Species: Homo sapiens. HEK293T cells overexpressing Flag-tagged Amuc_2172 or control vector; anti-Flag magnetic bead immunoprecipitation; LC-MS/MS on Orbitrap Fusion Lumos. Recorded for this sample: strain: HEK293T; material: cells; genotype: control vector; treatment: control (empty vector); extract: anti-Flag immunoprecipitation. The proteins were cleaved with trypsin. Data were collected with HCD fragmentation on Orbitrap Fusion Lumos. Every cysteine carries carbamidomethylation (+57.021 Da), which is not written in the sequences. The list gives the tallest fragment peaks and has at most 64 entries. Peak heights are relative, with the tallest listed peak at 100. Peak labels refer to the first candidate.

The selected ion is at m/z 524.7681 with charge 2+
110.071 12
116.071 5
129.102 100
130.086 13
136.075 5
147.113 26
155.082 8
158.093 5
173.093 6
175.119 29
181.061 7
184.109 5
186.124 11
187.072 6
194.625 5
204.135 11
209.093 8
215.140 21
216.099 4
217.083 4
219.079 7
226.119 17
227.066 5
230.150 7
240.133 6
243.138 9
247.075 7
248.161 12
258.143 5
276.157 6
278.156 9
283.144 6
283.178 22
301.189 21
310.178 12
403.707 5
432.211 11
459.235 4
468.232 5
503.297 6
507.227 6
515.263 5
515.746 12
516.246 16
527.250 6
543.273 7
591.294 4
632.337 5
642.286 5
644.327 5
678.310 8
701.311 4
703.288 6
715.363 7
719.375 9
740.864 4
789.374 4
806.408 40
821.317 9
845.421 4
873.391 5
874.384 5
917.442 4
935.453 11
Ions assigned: 147.113 y1 +K; 503.297 y4 +AER; 632.337 y5 +E; 719.375 y6 +S; 806.408 y7 +S; 403.707 y7 2+; 935.453 y8 +E; 468.232 y8 2+; 243.138 b2 +LE; 129.102 y1-H2O; 130.086 y1-NH3; 789.374 y7-NH3; 917.442 y8-H2O; 215.140 a2
Putative peptide: LESSEAERK
Estimated confidence: confident
Other candidates: none
Elemental formula: C42H73N13O18
Share of listed intensity explained: 39%
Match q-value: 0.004
Order not fixed by the main ion series: A6-R8